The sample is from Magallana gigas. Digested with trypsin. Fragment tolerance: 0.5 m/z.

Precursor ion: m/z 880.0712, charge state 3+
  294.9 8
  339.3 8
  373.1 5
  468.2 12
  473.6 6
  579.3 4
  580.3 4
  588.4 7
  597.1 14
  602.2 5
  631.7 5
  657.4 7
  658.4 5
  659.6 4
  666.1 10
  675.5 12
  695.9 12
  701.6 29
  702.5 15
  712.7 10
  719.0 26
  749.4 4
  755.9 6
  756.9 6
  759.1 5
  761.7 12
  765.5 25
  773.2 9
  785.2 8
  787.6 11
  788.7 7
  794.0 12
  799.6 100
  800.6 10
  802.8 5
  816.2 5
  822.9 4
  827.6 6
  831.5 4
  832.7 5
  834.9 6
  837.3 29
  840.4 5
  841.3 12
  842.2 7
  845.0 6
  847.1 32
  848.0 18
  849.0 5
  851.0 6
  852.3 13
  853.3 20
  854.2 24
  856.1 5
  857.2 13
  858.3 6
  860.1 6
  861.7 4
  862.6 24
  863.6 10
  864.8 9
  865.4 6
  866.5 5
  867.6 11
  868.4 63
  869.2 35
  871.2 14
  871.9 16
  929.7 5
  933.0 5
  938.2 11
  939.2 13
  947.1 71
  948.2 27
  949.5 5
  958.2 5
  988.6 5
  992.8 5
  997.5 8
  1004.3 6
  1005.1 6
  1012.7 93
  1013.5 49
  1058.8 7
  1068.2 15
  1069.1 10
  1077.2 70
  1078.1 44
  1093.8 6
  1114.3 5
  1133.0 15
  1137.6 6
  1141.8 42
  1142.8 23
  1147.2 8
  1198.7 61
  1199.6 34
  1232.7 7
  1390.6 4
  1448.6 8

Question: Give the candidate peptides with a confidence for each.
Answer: ELNEEMEAYKAQQEELDEQRR
Conf.: 99%

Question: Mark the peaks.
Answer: 588.4 is y4, 294.9 is y4^2+, 666.1 is y10^2+, 701.6 is y11^2+, 765.5 is y12^2+, 847.1 is y13^2+, 947.1 is y15^2+, 1012.7 is y16^2+, 675.5 is y16^3+, 1077.2 is y17^2+, 1141.8 is y18^2+, 761.7 is y18^3+, 1198.7 is y19^2+, 799.6 is y19^3+, 837.3 is y20^3+, 719.0 is b12^2+, 1232.7 is b20^2+, 938.2 is y15-H2O^2+, 1068.2 is y17-H2O^2+, 339.3 is b3-H2O, 597.1 is b5-H2O, 857.2 is b7-H2O, 468.2 is b4-H2O or y11^3+

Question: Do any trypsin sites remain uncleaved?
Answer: Missed after K10 and R20; count 2.

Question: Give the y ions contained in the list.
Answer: y4, y10, y11, y12, y13, y15, y16, y17, y18, y19 and y20.

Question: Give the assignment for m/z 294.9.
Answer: For m/z 294.9, the assignment is y4^2+: the last 4 residues (EQRR), charge 2+.